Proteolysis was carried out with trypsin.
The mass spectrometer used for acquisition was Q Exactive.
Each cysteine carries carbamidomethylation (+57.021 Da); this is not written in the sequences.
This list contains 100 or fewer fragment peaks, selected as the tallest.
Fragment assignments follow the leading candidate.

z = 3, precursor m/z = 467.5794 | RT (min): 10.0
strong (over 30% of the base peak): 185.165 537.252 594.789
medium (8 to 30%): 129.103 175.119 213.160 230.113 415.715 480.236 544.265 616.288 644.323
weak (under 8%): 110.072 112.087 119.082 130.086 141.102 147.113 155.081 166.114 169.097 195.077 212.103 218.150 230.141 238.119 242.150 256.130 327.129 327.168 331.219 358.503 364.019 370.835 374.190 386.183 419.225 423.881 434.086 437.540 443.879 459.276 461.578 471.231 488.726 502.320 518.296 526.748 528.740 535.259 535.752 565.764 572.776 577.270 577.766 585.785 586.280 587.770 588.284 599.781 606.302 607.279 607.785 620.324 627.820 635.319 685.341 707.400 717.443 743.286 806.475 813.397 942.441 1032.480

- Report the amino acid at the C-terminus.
  Arginine, written R.

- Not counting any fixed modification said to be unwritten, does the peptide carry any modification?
  None.

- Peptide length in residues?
  Residues: 12.

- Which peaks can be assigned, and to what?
  - 175.12: y1 +R
- 331.22: y2 +R
- 166.11: y2++
- 459.28: y3 +Q
- 230.14: y3++
- 415.72: y7++
- 480.24: y8++ +E
- 544.27: y9++ +Q
- 594.79: y10++ +T
- 644.32: y11++ +V
- 213.16: b2 +LV
- 685.34: y5-NH3
- 471.23: y8-H2O++
- 535.26: y9-H2O++
- 535.75: y9-NH3++
- 585.79: y10-H2O++
- 586.28: y10-NH3++
- 635.32: y11-H2O++
- 185.17: a2
- 461.58: precursor-H2O+++
- 212.10: int TQ-H2O
- 230.11: int TQ
- 112.09: immonium R-NH3

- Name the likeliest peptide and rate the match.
  LVTQEGANEQRR [0.99]

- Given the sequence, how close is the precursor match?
  We calculate m/z 467.5795, so the error is -0.3 ppm.

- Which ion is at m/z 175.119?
  The peak at m/z 175.119 is y1: the last residue (R), charge 1+.

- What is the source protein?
  Band 7 domain-containing protein (FRAAL0512, Q0RTB4), residues 229 to 240.